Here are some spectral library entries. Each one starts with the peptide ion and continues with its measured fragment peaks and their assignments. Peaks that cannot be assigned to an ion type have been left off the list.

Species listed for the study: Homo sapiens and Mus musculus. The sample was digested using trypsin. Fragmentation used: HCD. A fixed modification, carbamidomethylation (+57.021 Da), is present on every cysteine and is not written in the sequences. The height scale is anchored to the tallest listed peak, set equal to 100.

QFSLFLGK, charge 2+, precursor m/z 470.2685
120.081 55 Imm-F
129.102 34 y1-H2O
130.086 17 y1-NH3
147.113 31 y1
173.128 19 int(SL-CO)
186.124 17 y2-H2O
187.107 5 y2-NH3
201.123 11 int(SL)
204.134 100 y2
233.165 10 int(LF-CO)
248.139 22 a2
258.123 14 b2-H2O
259.106 9 b2-NH3
261.158 8 int(LF)
276.135 4 b2
317.218 48 y3
345.155 9 b3-H2O
346.139 10 b3-NH3
348.191 21 int(FSL)
458.239 20 b4-H2O
459.224 11 b4-NH3
461.263 69 p-H2O 2+
464.286 63 y4
577.372 11 y5
605.308 31 b5-H2O
664.403 58 y6
718.391 9 b6-H2O
775.411 7 b7-H2O
811.469 10 y7
Probability: 0.99